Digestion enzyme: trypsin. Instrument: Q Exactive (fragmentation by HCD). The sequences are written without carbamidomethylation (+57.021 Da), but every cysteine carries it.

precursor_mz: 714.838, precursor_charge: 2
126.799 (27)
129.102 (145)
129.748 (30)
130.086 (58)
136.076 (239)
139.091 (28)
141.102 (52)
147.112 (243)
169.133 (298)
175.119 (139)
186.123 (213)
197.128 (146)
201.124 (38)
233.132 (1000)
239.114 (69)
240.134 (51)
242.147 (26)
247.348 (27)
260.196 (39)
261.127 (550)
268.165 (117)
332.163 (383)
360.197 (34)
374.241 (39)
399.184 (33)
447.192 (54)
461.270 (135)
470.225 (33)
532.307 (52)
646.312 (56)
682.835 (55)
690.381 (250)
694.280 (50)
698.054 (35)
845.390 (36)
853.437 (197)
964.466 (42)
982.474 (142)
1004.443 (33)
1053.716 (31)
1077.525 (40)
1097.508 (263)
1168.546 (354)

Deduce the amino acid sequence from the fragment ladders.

The precursor sits at m/z 714.838 with charge 2+, so the neutral mass is 1427.661 Da.

Series: y; read from: C-terminus; start: water plus a proton (19.018):
y1 147.112: +128.094 = K
y2 260.196: +113.084 = L/I
y3 374.241: +114.045 = N
y4 461.270: +87.029 = S
y5 532.307: +71.037 = A
y7 690.381: +158.074 = a gap that fits A + S, or G + T (order open)
y8 853.437: +163.056 = Y
y9 982.474: +129.037 = E
y10 1097.508: +115.034 = D
y11 1168.546: +71.038 = A
Whole peptide (MH+) minus the last y ion: 260.12 = a gap that fits L/I + M(+15.99), or P + Y (order open)

b-ion series, N-terminus onward, starting at 1.007 (a proton):
b2 261.127: +260.120 = a gap that fits L/I + M(+15.99), or P + Y (order open)
b3 332.163: +71.036 = A
b4 447.192: +115.029 = D

Result: (260.120 Da)ADEY(158.074 Da)ASNLK, incomplete where a mass is shown. L stands for leucine or isoleucine, which have the same mass.

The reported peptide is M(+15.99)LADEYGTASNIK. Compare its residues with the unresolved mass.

M(+15.99)L weighs 260.119, for the gap of 260.120.
GT weighs 158.069, for the gap of 158.074.
Its calculated mass is 1427.660 Da, and the precursor gives 1427.661.

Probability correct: 99%
Matched peaks: 233.132 [a2] | 261.127 [b2] | 332.163 [b3] | 1168.546 [y11] | 1097.508 [y10] | 690.381 [y7] | 147.112 [y1] | 136.076 [immonium Y] | 853.437 [y8] | 197.128 [b2-64] | 129.102 [y1-18] | 982.474 [y9] | 461.270 [y4] | 268.165 [b3-64] | 130.086 [y1-17] | 682.835 [precursor-64^2] | 447.192 [b4] | 532.307 [y5] | 964.466 [y9-18] | 374.241 [y3] | 260.196 [y2]